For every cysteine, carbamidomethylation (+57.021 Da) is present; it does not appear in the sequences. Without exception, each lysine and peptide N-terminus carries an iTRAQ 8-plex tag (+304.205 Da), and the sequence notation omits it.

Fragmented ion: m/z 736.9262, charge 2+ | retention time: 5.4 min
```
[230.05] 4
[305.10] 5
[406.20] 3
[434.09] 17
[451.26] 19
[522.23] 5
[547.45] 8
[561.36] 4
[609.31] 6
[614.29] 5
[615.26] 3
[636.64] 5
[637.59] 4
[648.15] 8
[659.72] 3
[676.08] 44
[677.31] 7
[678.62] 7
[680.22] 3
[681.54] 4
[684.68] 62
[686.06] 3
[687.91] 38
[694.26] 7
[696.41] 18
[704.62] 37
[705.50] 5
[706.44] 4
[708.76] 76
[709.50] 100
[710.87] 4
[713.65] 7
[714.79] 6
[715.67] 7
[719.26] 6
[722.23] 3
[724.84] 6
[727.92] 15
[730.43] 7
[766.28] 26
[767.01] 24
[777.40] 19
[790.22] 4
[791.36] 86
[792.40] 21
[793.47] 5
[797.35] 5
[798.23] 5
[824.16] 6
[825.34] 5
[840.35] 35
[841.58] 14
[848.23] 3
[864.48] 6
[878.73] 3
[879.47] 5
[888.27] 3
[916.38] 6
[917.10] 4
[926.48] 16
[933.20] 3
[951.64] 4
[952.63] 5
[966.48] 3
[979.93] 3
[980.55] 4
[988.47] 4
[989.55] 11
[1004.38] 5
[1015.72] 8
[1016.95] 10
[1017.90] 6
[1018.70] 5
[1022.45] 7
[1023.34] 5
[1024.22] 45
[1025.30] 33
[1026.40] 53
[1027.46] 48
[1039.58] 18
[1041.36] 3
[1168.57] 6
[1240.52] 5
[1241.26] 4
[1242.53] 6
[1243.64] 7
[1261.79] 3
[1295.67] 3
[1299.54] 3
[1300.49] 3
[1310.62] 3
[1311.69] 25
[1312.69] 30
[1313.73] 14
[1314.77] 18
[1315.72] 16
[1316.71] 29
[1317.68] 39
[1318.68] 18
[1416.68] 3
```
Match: EITESSAK
Certainty: good
Mass error: +2.4 ppm
Intensity explained: 12%
Bond coverage: 7 of 7
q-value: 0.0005
Protein: Phosphoserine phosphatase (SER2, P42941)
Stretches of unproven order: none
Marked peaks: {"777.40": "b4", "451.26": "y1", "696.41": "y4", "1039.58": "y7", "434.09": "b1", "926.48": "y6", "727.92": "prec-H2O++", "648.15": "b3", "547.45": "b2", "609.31": "y3", "864.48": "b5", "522.23": "y2", "951.64": "b6", "406.20": "a1"}

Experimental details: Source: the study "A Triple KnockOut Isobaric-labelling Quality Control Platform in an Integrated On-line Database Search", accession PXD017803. This sample is of Saccharomyces cerevisiae origin. Digestion: trypsin. For these spectra the fragmentation method was CID. Fragment tolerance: 0.5 m/z.